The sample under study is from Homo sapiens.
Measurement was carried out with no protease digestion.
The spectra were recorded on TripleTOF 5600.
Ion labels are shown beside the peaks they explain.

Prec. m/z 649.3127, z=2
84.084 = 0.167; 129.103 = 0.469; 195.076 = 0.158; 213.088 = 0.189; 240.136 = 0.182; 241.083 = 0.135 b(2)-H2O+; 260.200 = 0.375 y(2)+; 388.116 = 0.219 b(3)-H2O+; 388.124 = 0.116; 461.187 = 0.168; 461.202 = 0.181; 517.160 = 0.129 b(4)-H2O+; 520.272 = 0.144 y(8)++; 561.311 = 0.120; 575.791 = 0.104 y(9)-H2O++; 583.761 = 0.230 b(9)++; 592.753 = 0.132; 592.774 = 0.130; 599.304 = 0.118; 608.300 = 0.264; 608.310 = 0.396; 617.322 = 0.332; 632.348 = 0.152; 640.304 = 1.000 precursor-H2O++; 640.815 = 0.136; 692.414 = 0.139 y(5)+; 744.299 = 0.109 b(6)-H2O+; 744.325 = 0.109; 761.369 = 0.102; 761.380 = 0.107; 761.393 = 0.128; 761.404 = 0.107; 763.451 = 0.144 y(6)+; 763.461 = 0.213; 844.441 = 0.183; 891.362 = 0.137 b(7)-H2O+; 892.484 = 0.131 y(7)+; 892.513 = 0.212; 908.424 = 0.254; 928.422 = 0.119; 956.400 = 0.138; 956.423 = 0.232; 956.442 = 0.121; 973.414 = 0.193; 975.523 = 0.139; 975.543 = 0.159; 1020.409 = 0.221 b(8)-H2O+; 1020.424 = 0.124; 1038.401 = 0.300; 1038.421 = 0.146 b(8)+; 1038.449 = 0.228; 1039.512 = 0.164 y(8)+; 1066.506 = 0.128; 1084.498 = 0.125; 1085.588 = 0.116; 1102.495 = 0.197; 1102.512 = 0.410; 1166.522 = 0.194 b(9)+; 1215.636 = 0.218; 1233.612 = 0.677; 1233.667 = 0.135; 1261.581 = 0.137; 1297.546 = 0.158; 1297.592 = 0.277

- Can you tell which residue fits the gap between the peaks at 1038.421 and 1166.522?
  The observed gap, 128.101, agrees with the residue mass of lysine (K), 128.095.

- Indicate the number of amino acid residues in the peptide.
  A total of 10 residues.

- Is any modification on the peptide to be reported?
  Yes (oxidation on M3).

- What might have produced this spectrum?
  EEM[Oxidation]EARFEKL 99%

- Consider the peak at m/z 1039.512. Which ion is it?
  m/z 1039.512, ion y(8)+, the last 8 residues (MEARFEKL), charge 1+.

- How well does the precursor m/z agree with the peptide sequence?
  The calculated m/z is 649.3083, so the error is +6.8 ppm.

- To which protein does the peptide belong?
  Protein lin-7 homolog A (LIN7A, O14910), residues 194 to 203.

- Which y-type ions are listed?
  y2, y5, y6, y7 and y8.